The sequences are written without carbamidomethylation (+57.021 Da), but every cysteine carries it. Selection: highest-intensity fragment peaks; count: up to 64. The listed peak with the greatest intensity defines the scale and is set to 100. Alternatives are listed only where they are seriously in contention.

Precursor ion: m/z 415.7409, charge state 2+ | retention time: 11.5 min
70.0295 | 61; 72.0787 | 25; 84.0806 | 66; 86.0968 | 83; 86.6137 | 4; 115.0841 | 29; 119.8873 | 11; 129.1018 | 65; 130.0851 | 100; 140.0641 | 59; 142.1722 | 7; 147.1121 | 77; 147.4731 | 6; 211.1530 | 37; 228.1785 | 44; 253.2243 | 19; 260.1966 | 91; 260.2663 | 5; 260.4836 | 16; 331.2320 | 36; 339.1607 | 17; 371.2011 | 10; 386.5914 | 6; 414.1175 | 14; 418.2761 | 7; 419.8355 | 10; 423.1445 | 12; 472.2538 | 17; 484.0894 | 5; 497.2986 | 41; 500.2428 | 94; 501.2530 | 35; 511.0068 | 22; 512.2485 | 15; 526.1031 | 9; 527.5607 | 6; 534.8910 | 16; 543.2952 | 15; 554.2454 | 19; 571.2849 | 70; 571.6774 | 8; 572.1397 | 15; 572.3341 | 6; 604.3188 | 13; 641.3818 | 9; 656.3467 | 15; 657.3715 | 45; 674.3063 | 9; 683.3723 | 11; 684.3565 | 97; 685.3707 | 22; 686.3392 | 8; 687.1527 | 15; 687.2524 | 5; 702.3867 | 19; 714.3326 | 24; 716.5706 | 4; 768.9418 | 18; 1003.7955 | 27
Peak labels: [(147.1121, "y1"), (260.1966, "y2"), (331.2320, "y3"), (371.2011, "b3"), (500.2428, "b4"), (571.2849, "b5"), (684.3565, "b6"), (129.1018, "y1-H2O"), (130.0851, "y1-NH3"), (228.1785, "a2"), (72.0787, "immonium V"), (84.0806, "immonium K-NH3"), (86.0968, "immonium L/I")]
Peptide: RVDEALK
P(correct): 90%
PTMs: none; Theoretical neutral mass: 829.4658 Da; Matched intensity: 52%; Bond coverage: 4 of 6; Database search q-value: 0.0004; Precursor neutral mass: 829.467 Da

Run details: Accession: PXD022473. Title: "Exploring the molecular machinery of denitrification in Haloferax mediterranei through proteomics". This sample is of Haloferax mediterranei ATCC 33500 origin. The sample: strain: R-4 (ATCC 33500); material: membrane fraction (detergent micelles); genotype: wild type; treatment: anaerobic with 50 mM nitrate (denitrifying); time: 6 days anaerobic incubation; medium: 20% salt water with 0.5% yeast extract; extract: Triton X-100 solubilised membrane proteins; method: reversed-phase peptide LC, positive ESI QTOF, Auto MS/MS. For digestion, trypsin was used. Fragmentation | CID.